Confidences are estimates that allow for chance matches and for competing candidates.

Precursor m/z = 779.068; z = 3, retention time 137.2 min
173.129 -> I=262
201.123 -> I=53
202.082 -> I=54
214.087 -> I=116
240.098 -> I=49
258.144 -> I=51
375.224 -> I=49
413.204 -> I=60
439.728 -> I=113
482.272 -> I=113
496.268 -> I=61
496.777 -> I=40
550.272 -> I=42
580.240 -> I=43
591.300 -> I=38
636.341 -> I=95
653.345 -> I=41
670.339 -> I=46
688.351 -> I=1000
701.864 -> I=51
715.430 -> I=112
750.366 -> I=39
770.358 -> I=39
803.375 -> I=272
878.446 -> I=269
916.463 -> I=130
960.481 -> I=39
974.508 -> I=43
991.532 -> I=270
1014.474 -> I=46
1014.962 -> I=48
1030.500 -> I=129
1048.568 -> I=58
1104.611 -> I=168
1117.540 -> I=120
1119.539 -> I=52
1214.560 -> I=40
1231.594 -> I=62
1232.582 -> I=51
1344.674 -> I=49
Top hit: SLQGLHNQLLNSNLDPSEVEK (very strong, 99%)
Mods: none | Elemental formula: C99H163N29O36 | Calculated mass: 2334.1816 Da | Bond coverage: 12 of 20 | Protein: Valine--tRNA ligase (VARS1, P26640) | Location: 881-901 | Species: Homo sapiens
Assignments:
173.129 -> I=262 = a2
201.123 -> I=53 = b2
202.082 -> I=54 = internal NS
214.087 -> I=116 = none
240.098 -> I=49 = none
258.144 -> I=51 = y2-H2O
375.224 -> I=49 = y3
413.204 -> I=60 = internal LDPS
439.728 -> I=113 = b8++
482.272 -> I=113 = none
496.268 -> I=61 = b9++
496.777 -> I=40 = none
550.272 -> I=42 = y10-H2O++
580.240 -> I=43 = none
591.300 -> I=38 = y5
636.341 -> I=95 = b6
653.345 -> I=41 = b12++
670.339 -> I=46 = y6-H2O
688.351 -> I=1000 = y6
701.864 -> I=51 = b13-NH3++
715.430 -> I=112 = none
750.366 -> I=39 = none
770.358 -> I=39 = none
803.375 -> I=272 = y7
878.446 -> I=269 = b8
916.463 -> I=130 = y8
960.481 -> I=39 = none
974.508 -> I=43 = b9-NH3
991.532 -> I=270 = b9
1014.474 -> I=46 = none
1014.962 -> I=48 = none
1030.500 -> I=129 = y9
1048.568 -> I=58 = none
1104.611 -> I=168 = b10
1117.540 -> I=120 = y10
1119.539 -> I=52 = none
1214.560 -> I=40 = y11-NH3
1231.594 -> I=62 = y11
1232.582 -> I=51 = none
1344.674 -> I=49 = y12

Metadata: This one is from Homo sapiens. Conditions of this sample: material: peripheral blood mononuclear cell nuclear extract; treatment: none (nuclear proteome); extract: nuclear extract, FASP digest; method: label-free, SAX fractionation; fraction: SAX pH 5. Fragmentation method: HCD.